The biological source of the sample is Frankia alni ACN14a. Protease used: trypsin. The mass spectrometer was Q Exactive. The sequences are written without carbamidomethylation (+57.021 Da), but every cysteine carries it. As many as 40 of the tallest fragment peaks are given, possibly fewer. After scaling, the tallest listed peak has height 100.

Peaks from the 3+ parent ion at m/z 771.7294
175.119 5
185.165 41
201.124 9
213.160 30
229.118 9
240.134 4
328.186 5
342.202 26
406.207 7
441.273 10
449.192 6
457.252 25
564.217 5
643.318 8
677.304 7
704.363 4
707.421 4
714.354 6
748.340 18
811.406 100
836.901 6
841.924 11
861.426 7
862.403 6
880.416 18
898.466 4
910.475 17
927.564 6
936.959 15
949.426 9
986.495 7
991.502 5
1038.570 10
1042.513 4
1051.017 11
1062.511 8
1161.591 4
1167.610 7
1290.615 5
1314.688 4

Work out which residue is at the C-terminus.
It is arginine (R).

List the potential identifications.
LVEVLSGDDAFEKVPAGEPGAGR
Reliability: 99%

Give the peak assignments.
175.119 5 y1
185.165 41 a2
201.124 9 internal-LS
213.160 30 b2
229.118 9 internal-VE
240.134 4 none
328.186 5 internal-VEV
342.202 26 b3
406.207 7 y9²⁺
441.273 10 b4
449.192 6 none
457.252 25 y5
564.217 5 none
643.318 8 y7
677.304 7 none
704.363 4 none
707.421 4 none
714.354 6 y8
748.340 18 none
811.406 100 y9
836.901 6 y17²⁺
841.924 11 none
861.426 7 none
862.403 6 none
880.416 18 y18²⁺
898.466 4 none
910.475 17 y10
927.564 6 none
936.959 15 y19²⁺
949.426 9 none
986.495 7 y20²⁺
991.502 5 none
1038.570 10 y11
1042.513 4 none
1051.017 11 y21²⁺
1062.511 8 none
1161.591 4 none
1167.610 7 y12
1290.615 5 none
1314.688 4 y13

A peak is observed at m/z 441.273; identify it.
m/z 441.273 is b4: the first 4 residues (LVEV), charge 1+.

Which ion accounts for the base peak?
That's y9 at m/z 811.406, in other words the last 9 residues (PAGEPGAGR), charge 1+.

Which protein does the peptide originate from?
Uncharacterized protein (FRAAL1383, Q0RQY1), residues 13 to 35.